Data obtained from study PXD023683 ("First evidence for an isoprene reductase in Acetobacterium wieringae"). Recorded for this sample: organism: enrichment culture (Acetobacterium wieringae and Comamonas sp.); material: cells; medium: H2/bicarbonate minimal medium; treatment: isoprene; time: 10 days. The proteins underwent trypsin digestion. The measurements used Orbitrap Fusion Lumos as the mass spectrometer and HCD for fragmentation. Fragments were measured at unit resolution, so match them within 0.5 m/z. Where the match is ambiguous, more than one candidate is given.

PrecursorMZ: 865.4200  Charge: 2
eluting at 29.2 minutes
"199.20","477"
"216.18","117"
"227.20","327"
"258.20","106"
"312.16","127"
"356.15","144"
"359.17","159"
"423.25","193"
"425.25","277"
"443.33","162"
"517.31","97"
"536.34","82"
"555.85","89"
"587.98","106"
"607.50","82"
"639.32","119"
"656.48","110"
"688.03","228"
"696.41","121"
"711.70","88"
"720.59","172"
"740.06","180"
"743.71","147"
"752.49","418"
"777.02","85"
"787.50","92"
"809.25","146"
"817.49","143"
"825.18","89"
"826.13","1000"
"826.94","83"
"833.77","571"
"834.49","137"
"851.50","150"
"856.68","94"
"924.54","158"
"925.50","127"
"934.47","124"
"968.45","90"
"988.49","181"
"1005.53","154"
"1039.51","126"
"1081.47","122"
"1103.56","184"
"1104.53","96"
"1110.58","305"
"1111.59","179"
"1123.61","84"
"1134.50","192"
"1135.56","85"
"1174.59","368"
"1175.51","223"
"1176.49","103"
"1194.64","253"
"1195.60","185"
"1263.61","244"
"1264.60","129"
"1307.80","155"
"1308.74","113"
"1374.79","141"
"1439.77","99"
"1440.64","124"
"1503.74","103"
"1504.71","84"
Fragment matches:
199.20 → a2
752.49 → y13++
1174.59 → y10
227.20 → b2
425.25 → b4-H2O
1194.64 → b11
688.03 → y12++
1175.51 → y10 isotope
423.25 → y3
1195.60 → b11 isotope
1103.56 → y9
988.49 → y8
443.33 → b4
1307.80 → b12
851.50 → y7
356.15 → b3
1374.79 → y12
1308.74 → b12 isotope
258.20 → y2-H2O
587.98 → y10++
1503.74 → y13
1104.53 → y9 isotope
856.68 → precursor-H2O++
1504.71 → y13 isotope
1123.61 → b10
536.34 → y4
607.50 → y5
Peptide: LIESIADHDEAIM(+15.99)EK (very strong, 99%)
Modified residues: oxidation on M13; Formula: C73H120N18O28S; Precursor mass error: +0.8 ppm; Cleavages seen: 10 of 14; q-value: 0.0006; Order taken from the database: D9-E10, M13-K15